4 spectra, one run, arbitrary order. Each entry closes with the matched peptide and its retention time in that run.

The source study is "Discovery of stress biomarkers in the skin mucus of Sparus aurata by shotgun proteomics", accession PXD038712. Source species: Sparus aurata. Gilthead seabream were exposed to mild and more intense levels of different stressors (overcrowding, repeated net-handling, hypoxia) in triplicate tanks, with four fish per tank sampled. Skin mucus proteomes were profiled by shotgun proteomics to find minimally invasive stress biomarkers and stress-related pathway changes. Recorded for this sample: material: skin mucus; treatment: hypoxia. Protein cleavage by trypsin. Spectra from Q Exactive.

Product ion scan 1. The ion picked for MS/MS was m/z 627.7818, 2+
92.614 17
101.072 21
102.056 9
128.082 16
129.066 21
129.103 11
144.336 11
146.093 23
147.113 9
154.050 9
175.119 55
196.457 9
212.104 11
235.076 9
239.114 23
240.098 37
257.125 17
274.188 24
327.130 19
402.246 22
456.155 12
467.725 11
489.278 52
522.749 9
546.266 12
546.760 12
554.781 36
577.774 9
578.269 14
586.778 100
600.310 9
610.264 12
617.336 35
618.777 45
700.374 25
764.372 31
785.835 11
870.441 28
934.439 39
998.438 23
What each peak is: y1 +R 175.12, y2 +V 274.19, y3 +Q 402.25, y4 +S 489.28, y5 +Q 617.34, y6 +M(+15.99) 764.37, y8 +SM(+15.99) 998.44, b2 +QQ 257.13, y5-NH3 600.31, y6-CH4SO 700.37, y8-CH4SO 934.44, b2-H2O 239.11, b2-NH3 240.10, b3-NH3 327.13, a1 101.07, prec-H2O 2+ 618.78, int SM(+15.99) 235.08
Match: QQSM(+15.99)M(+15.99)QSQVR
Estimated confidence: high, 99%
Retention time: 19.3 min

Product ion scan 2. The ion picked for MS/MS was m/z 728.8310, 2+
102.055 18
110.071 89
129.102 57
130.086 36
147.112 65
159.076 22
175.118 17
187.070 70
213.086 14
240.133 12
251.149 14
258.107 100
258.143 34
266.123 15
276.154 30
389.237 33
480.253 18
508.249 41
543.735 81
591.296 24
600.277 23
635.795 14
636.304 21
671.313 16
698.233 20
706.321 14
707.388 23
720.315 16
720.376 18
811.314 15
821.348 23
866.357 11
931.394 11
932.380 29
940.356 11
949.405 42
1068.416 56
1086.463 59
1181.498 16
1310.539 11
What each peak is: y1 +K 147.11, y2 +E 276.15, y3 +L 389.24, y5 +SD 591.30, y6 +D 706.32, y7 +D 821.35, y8 +Q 949.41, y9 +H 1086.46, y9 2+ 543.74, y10 2+ +L 600.28, y11 2+ +A 635.80, y12 2+ +A 671.31, b2 +DA 187.07, b3 +A 258.11, b5 +LH 508.25, b6 +Q 636.30, b8 +DD 866.36, b10 +SD 1068.42, b11 +L 1181.50, b12 +E 1310.54, y1-H2O 129.10, y1-NH3 130.09, y2-H2O 258.14, y8-H2O 931.39, y8-NH3 932.38, a2 159.08, a5 480.25, prec-NH3 2+ 720.32, int LH 251.15, int HQ 266.12, imm(E) 102.06, imm(H) 110.07
Match: DAALHQDDSDLEK
Estimated confidence: high, 99%
Retention time: 26.0 min

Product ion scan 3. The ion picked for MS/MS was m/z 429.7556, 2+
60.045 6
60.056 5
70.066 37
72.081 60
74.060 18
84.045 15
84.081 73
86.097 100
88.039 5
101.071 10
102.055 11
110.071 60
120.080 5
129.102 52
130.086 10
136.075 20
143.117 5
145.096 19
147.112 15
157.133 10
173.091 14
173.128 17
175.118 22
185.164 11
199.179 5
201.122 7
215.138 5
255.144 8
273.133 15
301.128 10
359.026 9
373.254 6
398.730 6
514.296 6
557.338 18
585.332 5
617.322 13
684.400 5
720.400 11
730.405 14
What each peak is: y1 +R 175.12, y3 +VV 373.25, y5 +ED 617.32, y6 +L 730.41, imm(V) 72.08, imm(E-H2O) 84.05, imm(K-NH3) 84.08, imm(L/I) 86.10, imm(D) 88.04, imm(E) 102.06
Match: KLEDVVR
Estimated confidence: high, 99%
Retention time: 25.9 min

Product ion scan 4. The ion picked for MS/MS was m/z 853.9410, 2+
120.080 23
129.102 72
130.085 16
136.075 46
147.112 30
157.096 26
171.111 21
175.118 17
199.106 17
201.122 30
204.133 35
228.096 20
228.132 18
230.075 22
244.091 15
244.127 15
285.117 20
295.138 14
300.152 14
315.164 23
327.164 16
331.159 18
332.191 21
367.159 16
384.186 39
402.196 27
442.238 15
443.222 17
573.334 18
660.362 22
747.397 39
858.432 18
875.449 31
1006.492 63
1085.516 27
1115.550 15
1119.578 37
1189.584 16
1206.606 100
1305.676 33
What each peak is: y1 +K 147.11, y2 +G 204.13, y3 +Q 332.19, y5 +LQ 573.33, y6 +S 660.36, y7 +S 747.40, y8 +Q 875.45, y9 +M 1006.49, y10 +L 1119.58, y11 +S 1206.61, y12 +V 1305.68, b2 +GV 157.10, b3 +S 244.13, b4 +S 331.16, b5 +A 402.20, y1-NH3 130.09, y3-NH3 315.16, y4-H2O 442.24, y4-NH3 443.22, y8-NH3 858.43, y11-NH3 1189.58, b5-H2O 384.19, a2 129.10, int AV 171.11, int SL 201.12
Match: GVSSAVSLMQSSLQQGK
Estimated confidence: high, 99%
Retention time: 99.3 min